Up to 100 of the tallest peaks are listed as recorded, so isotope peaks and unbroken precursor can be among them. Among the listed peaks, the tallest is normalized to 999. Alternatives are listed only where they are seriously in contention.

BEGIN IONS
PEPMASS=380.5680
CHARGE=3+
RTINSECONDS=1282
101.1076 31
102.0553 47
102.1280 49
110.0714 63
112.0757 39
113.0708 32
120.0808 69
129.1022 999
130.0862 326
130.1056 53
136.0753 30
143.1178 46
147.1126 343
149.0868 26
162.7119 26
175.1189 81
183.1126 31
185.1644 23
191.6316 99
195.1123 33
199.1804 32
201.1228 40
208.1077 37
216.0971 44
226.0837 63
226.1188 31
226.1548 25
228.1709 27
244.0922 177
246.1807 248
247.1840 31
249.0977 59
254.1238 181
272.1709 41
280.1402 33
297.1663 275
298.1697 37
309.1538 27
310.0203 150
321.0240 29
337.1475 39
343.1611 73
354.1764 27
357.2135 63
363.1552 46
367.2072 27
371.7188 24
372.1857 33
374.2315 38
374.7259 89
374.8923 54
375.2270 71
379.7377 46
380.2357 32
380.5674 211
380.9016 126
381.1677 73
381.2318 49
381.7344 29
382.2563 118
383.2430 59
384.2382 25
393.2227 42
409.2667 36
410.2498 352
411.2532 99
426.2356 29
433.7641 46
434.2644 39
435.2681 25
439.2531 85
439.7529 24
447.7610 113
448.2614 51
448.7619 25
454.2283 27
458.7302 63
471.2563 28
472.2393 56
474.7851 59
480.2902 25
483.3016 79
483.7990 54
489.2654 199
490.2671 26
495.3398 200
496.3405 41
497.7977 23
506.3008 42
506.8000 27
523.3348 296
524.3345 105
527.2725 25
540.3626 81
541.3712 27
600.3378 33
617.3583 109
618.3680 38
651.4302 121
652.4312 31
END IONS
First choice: [Delta:H(2)C(2)]-NRIIKNEVK - strong, 90%
Modified residues: an acetaldehyde adduct on the N-terminus | Error: -0.1 ppm | Intensity explained: 70% | Backbone bonds with an ion: 7 of 8 | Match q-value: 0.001 | Observed mass: 1138.682 Da | Order not shown by the fragments: N1-R2
What each peak is: 129.1022 -> y1-H2O; 410.2498 -> b3; 147.1126 -> y1; 130.0862 -> y1-NH3; 523.3348 -> b4; 297.1663 -> b2; 246.1807 -> y2; 380.5674 -> precursor+++; 495.3398 -> a4; 489.2654 -> y4; 244.0922 -> NE internal; 380.9016 -> precursor+++ 13C; 651.4302 -> b5; 382.2563 -> a3; 447.7610 -> b7++; 617.3583 -> y5; 524.3345 -> b4 13C; 411.2532 -> b3 13C; 374.7259 -> b6-NH3++; 343.1611 -> NEV internal; 375.2270 -> precursor-NH3+++ 13C; 226.0837 -> NE-H2O internal; 357.2135 -> y3-H2O; 383.2430 -> b6++; 472.2393 -> y4-NH3; 374.8923 -> precursor-NH3+++; 130.1056 -> y1-H2O 13C; 448.2614 -> b7++ 13C; 102.0553 -> imm(E); 216.0971 -> NE-CO internal; 393.2227 -> b3-NH3; 496.3405 -> a4 13C; 374.2315 -> b6-H2O++; 298.1697 -> b2 13C; 280.1402 -> b2-NH3; 372.1857 -> KNE internal; 600.3378 -> y5-NH3; 113.0708 -> a1; 247.1840 -> y2 13C; 101.1076 -> imm(K); 652.4312 -> b5 13C; 471.2563 -> y4-H2O; 228.1709 -> y2-H2O; 354.1764 -> KNE-H2O internal; 490.2671 -> y4 13C; 149.0868 -> b2++; 448.7619 -> b7++ 13C2

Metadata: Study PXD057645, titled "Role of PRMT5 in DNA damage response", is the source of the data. Sample organism: Homo sapiens. Enzyme: trypsin. The mass spectrometer used was Orbitrap Exploris 240, with HCD as the fragmentation method.